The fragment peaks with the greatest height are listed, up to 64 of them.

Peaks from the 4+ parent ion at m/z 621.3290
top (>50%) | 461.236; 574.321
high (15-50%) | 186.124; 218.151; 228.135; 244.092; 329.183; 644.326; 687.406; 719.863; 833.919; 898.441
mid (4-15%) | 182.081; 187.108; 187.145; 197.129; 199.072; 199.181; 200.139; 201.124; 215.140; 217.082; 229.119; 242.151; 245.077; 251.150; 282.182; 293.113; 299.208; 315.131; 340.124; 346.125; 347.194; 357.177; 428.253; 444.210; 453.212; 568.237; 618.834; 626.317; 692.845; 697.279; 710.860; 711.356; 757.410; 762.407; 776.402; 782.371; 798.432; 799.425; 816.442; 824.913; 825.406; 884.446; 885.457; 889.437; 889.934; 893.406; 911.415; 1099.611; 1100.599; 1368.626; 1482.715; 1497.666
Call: [+57.0215]-KLESELQTLHSDLDELLNEAK (probable, 85%); alternatively K[+57.0215]LESELQTLHSDLDELLNEAK (outside chance, 5%)
Positional isomers that this scan does not fully resolve.
PTMs: carbamidomethylation on the N-terminus; Monoisotopic mass: 2481.2599 Da; Error: +10.9 ppm; Share of listed intensity explained: 86%; Cleavages seen: 15 of 20; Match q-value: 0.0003; Precursor neutral mass: 2481.287 Da; Order not shown by the fragments: S4-E5, Q7-L9, S11-D12, A20-K21
What each peak is under the best match:
ion	m/z
y2	218.151
y3	347.194
y4	461.236
y5	574.321
y6	687.406
y7	816.442
b1	186.124
b2	299.208
b3	428.253
b5	644.326
b6	757.410
b9	1099.611
b10++	618.834
b12++	719.863
b13++	776.402
b14++	833.919
b15++	898.441
y2-H2O	200.139
y2-NH3	201.124
y3-H2O	329.183
y4-NH3	444.210
y7-H2O	798.432
y7-NH3	799.425
b2-NH3	282.182
b5-H2O	626.317
b12-H2O++	710.860
b12-NH3++	711.356
b14-H2O++	824.913
b14-NH3++	825.406
b15-H2O++	889.437
b15-NH3++	889.934
int TL-CO	187.145
int TL-H2O	197.129
int ES-H2O	199.072
int TL	215.140
int ES	217.082
int LN	228.135
int DL	229.119
int LQ	242.151
int NE	244.092
int DE	245.077
int LH	251.150
int NEA	315.131
int HSD	340.124
int ESE	346.125
int LNE	357.177
int LHSD	453.212

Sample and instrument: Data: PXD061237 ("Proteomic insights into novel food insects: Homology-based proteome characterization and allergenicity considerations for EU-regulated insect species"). Conditions of this sample: material: dried whole insect powder. The peptides come from proteins digested with trypsin. Spectrometer: Q Exactive HF.